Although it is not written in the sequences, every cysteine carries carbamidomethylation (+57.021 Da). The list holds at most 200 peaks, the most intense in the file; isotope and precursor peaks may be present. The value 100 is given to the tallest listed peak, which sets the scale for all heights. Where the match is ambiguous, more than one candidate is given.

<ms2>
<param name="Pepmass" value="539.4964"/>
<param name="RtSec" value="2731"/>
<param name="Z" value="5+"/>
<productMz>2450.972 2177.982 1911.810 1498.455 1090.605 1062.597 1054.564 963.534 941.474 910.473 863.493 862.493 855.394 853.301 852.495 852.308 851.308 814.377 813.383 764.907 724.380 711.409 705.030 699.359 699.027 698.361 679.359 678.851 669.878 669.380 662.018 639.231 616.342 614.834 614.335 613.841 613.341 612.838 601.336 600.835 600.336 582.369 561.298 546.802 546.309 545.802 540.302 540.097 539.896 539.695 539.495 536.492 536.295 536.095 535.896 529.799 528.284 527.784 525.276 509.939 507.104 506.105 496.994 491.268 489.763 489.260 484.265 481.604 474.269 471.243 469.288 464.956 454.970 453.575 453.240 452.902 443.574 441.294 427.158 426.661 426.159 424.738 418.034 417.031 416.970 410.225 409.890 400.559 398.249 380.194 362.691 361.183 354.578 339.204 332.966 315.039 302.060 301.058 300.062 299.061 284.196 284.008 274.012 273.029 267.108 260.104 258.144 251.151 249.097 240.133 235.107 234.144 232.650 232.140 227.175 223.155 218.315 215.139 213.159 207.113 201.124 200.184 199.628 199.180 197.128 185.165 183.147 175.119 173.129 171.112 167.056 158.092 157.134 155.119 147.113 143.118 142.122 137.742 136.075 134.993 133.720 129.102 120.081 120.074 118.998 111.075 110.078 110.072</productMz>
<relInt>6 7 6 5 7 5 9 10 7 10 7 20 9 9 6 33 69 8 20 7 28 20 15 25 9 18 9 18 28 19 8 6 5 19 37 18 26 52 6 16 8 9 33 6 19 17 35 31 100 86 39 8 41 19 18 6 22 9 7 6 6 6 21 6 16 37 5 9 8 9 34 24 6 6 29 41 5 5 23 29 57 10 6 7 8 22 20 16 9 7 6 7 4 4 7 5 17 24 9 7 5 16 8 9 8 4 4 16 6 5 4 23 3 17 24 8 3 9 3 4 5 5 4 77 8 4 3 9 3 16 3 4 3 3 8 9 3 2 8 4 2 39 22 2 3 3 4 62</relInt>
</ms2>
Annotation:
175.119,y1+
232.140,y2+
361.183,y3+
474.269,y4+
561.298,y5+
698.361,y6+
813.383,y7+
941.474,y8+
471.243,y8++
1054.564,y9+
527.784,y9++
612.838,y11++
669.380,y12++
398.249,b3+
199.628,b3++
469.288,b4+
582.369,b5+
711.409,b6+
424.738,b7++
489.260,b8++
1090.605,b9+
545.802,b9++
614.335,b10++
409.890,b10+++
678.851,b11++
452.902,b11+++
158.092,y1-NH3+
441.294,a4+
1062.597,a9+
535.896,prec-H2O^5
536.095,prec-NH3^5
539.495,prec^5
284.196,int. LGL
380.194,int. IEH
110.072,immonium H
111.075,immonium H M+1
410.225,b10+++ M+1
453.240,b11+++ M+1
453.575,b11+++ M+2
489.763,b8++ M+1
536.295,prec-NH3^5 M+1
536.492,prec-NH3^5 M+2
539.695,prec^5 M+1
539.896,prec^5 M+2
540.097,prec^5 M+3
613.341,y11++ M+1
613.841,y11++ M+2
614.834,b10++ M+1
669.878,y12++ M+1
Plausible peptides: {"RLQAIEHELHELGLLKDHSLEGR": "99%"}
PTMs: none
Chemical formula: C117H193N37O36
Calculated mass: 2692.4409 Da
Taxon: Homo sapiens
Order taken from the database: R1-Q3, G13-L14

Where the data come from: Sample origin: Homo sapiens. Fragmentation mode: HCD.